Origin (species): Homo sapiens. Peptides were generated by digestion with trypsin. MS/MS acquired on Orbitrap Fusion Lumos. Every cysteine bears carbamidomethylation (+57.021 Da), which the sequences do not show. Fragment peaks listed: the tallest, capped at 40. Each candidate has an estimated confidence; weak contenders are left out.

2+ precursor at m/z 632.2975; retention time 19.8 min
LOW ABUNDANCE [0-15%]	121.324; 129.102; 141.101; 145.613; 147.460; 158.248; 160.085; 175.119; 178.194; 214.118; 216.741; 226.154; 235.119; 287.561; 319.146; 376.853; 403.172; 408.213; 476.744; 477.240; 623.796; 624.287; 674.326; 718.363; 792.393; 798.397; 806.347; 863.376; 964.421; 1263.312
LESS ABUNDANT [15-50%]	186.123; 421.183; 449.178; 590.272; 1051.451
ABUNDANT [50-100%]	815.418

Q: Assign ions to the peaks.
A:
175.119 y1
226.154 PK internal
235.119 HP internal
408.213 y7++
421.183 a4
449.178 b4
476.744 y8++
590.272 y5
674.326 b6
718.363 y6
798.397 y7-NH3
815.418 y7

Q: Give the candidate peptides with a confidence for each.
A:
  (-17.03)-QAEHPKPSACR | 0.99